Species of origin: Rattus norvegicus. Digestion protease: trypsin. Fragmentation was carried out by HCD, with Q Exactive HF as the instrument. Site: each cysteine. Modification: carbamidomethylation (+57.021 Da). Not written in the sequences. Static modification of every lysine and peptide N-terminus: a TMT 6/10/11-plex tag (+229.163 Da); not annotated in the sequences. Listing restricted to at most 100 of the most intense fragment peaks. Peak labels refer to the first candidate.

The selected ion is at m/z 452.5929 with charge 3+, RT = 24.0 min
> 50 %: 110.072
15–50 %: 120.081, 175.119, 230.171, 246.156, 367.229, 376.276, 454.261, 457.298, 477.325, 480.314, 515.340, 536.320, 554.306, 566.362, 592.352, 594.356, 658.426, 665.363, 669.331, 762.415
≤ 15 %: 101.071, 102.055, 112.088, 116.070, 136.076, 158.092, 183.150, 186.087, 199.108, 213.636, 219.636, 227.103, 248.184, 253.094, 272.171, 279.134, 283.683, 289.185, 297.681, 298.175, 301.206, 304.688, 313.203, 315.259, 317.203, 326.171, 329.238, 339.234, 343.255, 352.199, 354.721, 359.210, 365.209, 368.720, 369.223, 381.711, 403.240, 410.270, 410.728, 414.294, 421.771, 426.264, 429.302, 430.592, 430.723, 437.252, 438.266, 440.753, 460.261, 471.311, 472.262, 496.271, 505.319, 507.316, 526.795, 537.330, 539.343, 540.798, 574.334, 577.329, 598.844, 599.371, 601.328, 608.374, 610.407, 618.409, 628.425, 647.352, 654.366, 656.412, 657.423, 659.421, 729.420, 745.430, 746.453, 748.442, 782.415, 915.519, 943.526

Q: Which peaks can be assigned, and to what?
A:
175.12  y(1)
437.25  y(3)
536.32  y(4)
665.36  y(5)
762.42  y(6)
381.71  y(6) 2+
343.26  b(1)
457.30  b(2)
594.36  b(3)
297.68  b(3) 2+
410.73  b(5) 2+
460.26  b(6) 2+
158.09  y(1)-NH3
647.35  y(5)-H2O
577.33  b(3)-NH3
315.26  a(1)
429.30  a(2)
566.36  a(3)
326.17  internal-PEV
102.06  imm(E)
110.07  imm(H)
112.09  imm(R-NH3)
136.08  imm(Y)
230.17  cleaved tag

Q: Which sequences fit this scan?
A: LNHPEVYVR - 99%

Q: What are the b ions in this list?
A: b1, b2, b3, b5 and b6.

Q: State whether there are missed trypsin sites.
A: Missed cleavages: none.